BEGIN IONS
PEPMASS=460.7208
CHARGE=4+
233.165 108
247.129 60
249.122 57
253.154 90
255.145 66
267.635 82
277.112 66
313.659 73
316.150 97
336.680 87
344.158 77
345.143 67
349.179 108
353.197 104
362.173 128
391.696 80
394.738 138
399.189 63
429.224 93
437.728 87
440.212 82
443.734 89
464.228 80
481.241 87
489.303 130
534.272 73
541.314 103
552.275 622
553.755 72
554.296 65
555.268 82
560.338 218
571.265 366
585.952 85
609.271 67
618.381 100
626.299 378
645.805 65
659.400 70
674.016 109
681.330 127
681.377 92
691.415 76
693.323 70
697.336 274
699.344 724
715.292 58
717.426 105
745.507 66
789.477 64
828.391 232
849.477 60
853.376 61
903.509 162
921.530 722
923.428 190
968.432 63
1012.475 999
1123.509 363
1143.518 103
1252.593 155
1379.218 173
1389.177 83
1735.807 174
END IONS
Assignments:
y4	555.268
y5 +A	626.299
y5++	313.659
y6 +A	697.336
y6++	349.179
y9 +SDL	1012.475
y10++ +E	571.265
b3 +K(hib)HE	481.241
b4 +A	552.275
b5 +F	699.344
b6 +E	828.391
b8+++ +SD	344.158
b9 +L	1143.518
y5-NH3	609.271
y10-H2O	1123.509
b4-H2O	534.272
b4-H2O++	267.635
b5-H2O	681.330
int SDL	316.150
Hits:
- K(hib)HEAFESDLAAHQDR | 90%
Monoisotopic mass: 1838.8547 Da
Mass error: -0.3 ppm
Share of listed intensity explained: 50%
Cleavages seen: 8 of 14
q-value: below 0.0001

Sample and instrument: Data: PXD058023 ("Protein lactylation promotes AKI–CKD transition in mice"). This one is from Mus musculus. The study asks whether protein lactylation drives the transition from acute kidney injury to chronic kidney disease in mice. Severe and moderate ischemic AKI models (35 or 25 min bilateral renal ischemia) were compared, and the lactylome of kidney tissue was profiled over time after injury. Conditions of this sample: material: kidney. Proteins were digested with trypsin. Spectrometer: timsTOF Pro. Where isotope peaks gave a fragment's charge, it was converted to its singly charged m/z.